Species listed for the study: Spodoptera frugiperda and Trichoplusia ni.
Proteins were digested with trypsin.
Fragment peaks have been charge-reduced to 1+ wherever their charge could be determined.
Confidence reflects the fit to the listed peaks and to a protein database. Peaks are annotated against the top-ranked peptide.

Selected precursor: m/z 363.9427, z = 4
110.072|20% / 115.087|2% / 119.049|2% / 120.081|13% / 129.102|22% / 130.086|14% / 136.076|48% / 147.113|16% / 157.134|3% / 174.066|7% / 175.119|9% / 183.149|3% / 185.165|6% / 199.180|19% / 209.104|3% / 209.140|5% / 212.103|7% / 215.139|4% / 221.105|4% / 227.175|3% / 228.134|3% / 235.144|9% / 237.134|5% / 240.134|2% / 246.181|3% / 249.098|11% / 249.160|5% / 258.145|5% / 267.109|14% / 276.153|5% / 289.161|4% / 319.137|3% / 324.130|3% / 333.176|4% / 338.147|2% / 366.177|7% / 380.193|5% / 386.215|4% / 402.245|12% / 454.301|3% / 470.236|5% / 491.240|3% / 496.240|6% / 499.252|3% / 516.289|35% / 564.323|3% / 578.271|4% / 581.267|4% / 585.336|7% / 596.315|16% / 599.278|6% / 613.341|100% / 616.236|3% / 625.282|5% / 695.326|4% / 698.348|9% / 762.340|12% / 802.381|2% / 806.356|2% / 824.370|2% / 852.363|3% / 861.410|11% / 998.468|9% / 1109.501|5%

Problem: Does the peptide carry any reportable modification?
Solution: No, there is none to report.

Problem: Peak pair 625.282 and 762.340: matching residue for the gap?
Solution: The gap comes to 137.058. The residue that fits is histidine (H), residue mass 137.059.

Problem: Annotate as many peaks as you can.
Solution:
* 147.113 = y1 +K
* 276.153 = y2 +E
* 496.240 = y4 +GY
* 625.282 = y5 +E
* 762.340 = y6 +H
* 861.410 = y7 +V
* 998.468 = y8 +H
* 129.102 = y1-18
* 130.086 = y1-17
* 258.145 = y2-18
* 1109.501 = y9-18
* 185.165 = a2
* 324.130 = int HEG
* 366.177 = int EHV
* 380.193 = int LEH
* 110.072 = immonium H
* 136.076 = immonium Y

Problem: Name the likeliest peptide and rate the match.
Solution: VLLEHVHEGYEK
ID confidence: very strong, 99%

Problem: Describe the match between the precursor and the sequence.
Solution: The theoretical m/z is 363.9425, which gives an error of +0.6 ppm.